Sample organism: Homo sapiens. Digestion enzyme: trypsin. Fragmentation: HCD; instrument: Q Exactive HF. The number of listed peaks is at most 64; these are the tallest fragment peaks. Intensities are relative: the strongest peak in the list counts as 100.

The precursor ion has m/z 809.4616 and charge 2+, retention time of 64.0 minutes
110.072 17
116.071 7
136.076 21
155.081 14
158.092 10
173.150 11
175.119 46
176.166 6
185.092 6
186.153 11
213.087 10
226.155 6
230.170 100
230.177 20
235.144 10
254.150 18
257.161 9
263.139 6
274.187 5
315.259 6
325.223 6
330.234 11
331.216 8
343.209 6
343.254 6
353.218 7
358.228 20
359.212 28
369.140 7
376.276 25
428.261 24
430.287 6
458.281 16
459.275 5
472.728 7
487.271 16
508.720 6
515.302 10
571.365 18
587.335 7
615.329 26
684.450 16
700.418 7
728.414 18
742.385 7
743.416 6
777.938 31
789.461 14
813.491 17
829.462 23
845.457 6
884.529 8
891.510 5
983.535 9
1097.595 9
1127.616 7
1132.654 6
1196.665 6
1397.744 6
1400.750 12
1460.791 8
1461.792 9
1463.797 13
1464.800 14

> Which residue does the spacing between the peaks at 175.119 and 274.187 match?
Subtraction gives 99.068, which matches the residue mass of valine (V) (99.068).

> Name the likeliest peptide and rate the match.
[TMT6plex]-QEQLTPGVVYVR
Match confidence: very high

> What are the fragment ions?
136.076 immonium Y | 158.092 y1-NH3 | 175.119 y1 | 230.170 whole tag | 254.150 int PGV | 257.161 y2-NH3 | 274.187 y2 | 330.234 a1 | 353.218 int PGVV | 358.228 b1 | 459.275 a2 | 487.271 b2 | 587.335 a3 | 615.329 b3 | 700.418 a4 | 728.414 b4 | 789.461 y7 | 829.462 b5 | 983.535 b7